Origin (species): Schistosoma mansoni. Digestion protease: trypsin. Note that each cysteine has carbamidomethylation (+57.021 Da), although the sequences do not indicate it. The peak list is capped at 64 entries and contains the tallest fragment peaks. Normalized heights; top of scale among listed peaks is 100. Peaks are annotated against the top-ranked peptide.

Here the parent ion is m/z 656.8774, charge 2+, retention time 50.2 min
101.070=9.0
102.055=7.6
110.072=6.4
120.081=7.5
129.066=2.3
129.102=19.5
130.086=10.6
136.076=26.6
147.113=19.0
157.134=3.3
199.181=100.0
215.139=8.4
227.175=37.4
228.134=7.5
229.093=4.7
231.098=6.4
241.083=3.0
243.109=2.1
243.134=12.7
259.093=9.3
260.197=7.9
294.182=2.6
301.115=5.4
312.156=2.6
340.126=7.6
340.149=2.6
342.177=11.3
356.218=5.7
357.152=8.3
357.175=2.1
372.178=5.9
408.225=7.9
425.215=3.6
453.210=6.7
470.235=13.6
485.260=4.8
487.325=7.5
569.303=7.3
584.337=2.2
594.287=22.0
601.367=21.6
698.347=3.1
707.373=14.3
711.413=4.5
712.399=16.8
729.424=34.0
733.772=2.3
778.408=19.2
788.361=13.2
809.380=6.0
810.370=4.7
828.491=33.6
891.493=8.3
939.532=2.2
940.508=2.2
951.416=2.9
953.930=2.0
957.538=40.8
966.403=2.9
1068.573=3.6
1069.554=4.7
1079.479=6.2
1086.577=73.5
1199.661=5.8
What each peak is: 147.11 y1 +K, 260.20 y2 +I, 487.33 y4 +NL, 601.37 y5 +N, 729.42 y6 +Q, 828.49 y7 +V, 957.54 y8 +E, 1086.58 y9 +E, 1199.66 y10 +L, 227.18 b2 +LL, 356.22 b3 +E, 485.26 b4 +E, 129.10 y1-18, 130.09 y1-17, 939.53 y8-18, 940.51 y8-17, 1068.57 y9-18, 1069.55 y9-17, 199.18 a2, 215.14 internal-LE-28, 228.13 internal-VQ, 229.09 internal-NN, 231.10 internal-EE-28, 241.08 internal-EE-18, 243.11 internal-QN, 243.13 internal-LE, 259.09 internal-EE, 342.18 internal-VQN, 357.15 internal-QNN, 357.18 internal-EVQ, 372.18 internal-LEE, 470.24 internal-QNNL, 101.07 imm. Q, 102.06 imm. E
Proposed peptide: LLEEVQNNLIK, probability 0.99
Molecular formula: C58H101N15O19; Calculated mass: 1311.7398 Da; Error: +0.3 ppm; Backbone bonds with an ion: 9 of 10; Taxon: Schistosoma mansoni; Order not shown by the fragments: N8-L9
Likely interfering peptide: IKEADCAYQIAIGENFK (3+), giving 294.18 y2, 408.23 y3, 594.29 y5, 707.37 y6, 778.41 y7, 788.36 b7, 891.49 y8, 1079.48 b9